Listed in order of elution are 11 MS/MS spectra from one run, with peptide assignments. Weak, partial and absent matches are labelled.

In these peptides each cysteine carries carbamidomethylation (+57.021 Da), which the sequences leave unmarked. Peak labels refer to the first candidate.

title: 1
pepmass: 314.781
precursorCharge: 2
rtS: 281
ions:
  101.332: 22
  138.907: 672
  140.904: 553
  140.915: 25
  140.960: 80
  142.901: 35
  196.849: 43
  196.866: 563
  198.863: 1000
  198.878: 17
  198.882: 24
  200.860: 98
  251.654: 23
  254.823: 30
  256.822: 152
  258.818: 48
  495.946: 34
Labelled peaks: no ion series assigned
Candidate sequences: unknown

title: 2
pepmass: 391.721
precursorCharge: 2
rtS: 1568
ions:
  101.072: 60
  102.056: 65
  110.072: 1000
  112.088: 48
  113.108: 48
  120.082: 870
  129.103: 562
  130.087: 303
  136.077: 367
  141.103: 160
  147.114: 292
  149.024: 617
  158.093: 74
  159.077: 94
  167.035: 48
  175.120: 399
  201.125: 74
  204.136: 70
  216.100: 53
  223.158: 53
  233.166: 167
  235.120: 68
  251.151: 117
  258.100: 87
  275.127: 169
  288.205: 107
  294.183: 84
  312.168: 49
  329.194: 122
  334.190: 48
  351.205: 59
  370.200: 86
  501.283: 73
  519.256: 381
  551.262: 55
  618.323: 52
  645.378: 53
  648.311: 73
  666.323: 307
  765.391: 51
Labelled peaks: 175.120 -> y1, 645.378 -> y6, 251.151 -> b2, 158.093 -> y1-17, 223.158 -> a2, 110.072 -> immonium H, 112.088 -> immonium R-17
Candidate sequences:
1. HINTAAR | very low, 35%

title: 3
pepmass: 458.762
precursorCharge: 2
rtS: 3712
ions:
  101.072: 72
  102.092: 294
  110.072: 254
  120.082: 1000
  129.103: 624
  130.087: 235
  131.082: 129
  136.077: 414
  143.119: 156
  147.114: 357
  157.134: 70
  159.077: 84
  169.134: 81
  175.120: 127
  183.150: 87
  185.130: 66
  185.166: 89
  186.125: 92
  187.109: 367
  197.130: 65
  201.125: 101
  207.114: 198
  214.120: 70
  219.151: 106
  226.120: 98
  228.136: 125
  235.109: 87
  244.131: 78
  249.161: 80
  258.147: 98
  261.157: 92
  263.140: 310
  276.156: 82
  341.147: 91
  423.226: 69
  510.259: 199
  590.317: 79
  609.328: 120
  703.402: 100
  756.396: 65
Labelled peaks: 147.114 -> y1, 276.156 -> y2, 590.317 -> y5, 129.103 -> y1-18, 130.087 -> y1-17, 258.147 -> y2-18, 185.166 -> a2
Candidate sequences:
1. VINSLNEK | medium, 70%
2. IGGLIDSNK | very low, 5%

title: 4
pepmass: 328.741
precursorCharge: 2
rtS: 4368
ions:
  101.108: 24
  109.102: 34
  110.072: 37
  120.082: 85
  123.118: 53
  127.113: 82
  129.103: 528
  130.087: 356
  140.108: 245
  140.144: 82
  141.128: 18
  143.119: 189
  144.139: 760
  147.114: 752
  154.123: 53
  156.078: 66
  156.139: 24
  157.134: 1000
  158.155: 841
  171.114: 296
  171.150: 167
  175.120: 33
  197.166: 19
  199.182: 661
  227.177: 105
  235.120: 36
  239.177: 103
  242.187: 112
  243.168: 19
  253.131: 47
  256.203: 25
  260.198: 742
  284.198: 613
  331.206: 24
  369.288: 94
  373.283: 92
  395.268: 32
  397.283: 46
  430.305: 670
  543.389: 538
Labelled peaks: no ion series assigned
Candidate sequences: no peptide assigned

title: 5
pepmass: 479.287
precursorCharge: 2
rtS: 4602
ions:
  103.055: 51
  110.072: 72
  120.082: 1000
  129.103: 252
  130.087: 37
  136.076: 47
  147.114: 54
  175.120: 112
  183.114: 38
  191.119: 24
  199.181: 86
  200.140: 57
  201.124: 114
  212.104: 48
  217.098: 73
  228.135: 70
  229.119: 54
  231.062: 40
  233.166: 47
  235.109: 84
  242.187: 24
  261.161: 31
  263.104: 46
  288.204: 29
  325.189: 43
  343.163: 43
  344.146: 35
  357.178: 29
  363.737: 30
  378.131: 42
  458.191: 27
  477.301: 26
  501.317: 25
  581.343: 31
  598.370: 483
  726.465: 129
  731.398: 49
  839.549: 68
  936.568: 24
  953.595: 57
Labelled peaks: 147.114 -> y1, 731.398 -> y6, 129.103 -> y1-18, 130.087 -> y1-17, 199.181 -> a2
Candidate sequences:
1. LIIDQLDK | low, 60%

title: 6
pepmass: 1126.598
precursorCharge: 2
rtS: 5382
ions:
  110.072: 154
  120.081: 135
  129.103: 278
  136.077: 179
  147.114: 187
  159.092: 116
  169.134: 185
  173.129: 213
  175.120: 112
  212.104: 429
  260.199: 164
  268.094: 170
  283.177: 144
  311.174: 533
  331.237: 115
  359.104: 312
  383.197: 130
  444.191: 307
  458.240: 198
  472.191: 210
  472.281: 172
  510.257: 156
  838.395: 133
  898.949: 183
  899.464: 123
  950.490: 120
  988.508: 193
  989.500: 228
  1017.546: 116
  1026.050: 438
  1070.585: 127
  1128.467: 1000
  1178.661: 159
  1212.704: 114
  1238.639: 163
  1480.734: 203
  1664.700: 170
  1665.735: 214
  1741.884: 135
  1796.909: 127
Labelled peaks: no ion series assigned
Candidate sequences: unidentified

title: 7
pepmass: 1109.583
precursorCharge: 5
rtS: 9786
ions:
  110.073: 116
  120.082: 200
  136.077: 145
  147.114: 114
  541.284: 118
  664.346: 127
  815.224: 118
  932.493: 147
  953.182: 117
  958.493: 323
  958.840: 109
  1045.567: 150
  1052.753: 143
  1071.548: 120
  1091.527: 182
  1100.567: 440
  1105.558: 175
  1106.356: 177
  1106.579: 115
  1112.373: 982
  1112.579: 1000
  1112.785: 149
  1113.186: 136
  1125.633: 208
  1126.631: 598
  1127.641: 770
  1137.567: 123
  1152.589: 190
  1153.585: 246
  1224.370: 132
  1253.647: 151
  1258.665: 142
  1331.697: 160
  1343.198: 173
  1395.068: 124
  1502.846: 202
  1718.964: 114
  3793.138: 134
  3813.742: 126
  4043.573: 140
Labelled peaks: no ion series assigned
Candidate sequences: no reliable match

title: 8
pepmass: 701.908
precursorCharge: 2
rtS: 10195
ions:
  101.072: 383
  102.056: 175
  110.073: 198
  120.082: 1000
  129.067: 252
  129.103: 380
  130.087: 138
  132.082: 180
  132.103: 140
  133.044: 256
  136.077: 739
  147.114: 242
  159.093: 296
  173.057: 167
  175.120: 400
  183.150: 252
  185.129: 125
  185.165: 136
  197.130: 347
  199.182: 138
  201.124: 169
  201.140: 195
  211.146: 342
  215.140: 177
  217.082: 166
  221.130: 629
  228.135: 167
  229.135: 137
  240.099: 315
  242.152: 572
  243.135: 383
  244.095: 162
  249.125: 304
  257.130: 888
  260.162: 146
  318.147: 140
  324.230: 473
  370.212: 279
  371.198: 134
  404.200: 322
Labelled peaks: no ion series assigned
Candidate sequences: unknown

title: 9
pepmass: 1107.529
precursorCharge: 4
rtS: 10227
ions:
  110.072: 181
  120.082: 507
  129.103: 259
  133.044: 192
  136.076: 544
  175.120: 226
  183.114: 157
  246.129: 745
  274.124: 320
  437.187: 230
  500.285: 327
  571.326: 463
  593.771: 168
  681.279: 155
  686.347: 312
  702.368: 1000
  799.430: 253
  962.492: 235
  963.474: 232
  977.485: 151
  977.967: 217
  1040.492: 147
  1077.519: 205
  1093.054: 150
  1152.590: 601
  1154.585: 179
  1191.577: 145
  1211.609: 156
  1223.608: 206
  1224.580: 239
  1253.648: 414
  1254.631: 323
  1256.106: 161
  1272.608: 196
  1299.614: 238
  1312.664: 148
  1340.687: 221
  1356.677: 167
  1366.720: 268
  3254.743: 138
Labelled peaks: 175.120 -> y1, 500.285 -> y4, 571.326 -> y5, 686.347 -> y6, 799.430 -> y7, 962.492 -> y8, 1077.519 -> y9, 1224.580 -> y10, 1340.687 -> b12, 110.072 -> immonium H, 120.082 -> immonium F, 133.044 -> immonium C(cam), 136.076 -> immonium Y
Candidate sequences:
1. KTNHLVTVENGFPGFGVGSEICAQIMESEAFDYLDAPVER | low, 60%

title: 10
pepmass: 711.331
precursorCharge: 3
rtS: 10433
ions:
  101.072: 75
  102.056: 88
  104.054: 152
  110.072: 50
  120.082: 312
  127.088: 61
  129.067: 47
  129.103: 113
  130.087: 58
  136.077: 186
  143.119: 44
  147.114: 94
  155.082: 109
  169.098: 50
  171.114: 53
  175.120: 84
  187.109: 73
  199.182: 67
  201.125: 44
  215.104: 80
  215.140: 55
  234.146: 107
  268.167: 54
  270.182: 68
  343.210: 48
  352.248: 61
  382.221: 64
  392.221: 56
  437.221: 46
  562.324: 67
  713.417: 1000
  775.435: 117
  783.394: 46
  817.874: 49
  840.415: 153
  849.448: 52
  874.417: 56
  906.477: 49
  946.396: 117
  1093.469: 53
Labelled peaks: no ion series assigned
Candidate sequences: none found

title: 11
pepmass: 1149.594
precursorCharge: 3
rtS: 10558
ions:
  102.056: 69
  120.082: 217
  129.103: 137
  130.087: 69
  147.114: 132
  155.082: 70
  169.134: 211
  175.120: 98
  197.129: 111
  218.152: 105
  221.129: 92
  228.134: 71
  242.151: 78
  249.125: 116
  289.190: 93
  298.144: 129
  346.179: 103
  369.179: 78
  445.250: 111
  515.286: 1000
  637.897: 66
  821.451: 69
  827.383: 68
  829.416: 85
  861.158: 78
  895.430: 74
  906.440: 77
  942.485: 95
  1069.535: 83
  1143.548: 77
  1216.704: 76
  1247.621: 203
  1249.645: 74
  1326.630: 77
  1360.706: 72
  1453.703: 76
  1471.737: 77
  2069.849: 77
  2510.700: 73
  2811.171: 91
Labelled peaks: no ion series assigned
Candidate sequences: unassigned

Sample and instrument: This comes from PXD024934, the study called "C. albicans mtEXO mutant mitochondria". Sample organism: Candida albicans. The sample: material: isolated mitochondria; extract: FASP trypsin digest. Proteins were proteolysed with trypsin. Instrument: LTQ Orbitrap Elite; fragmentation: HCD.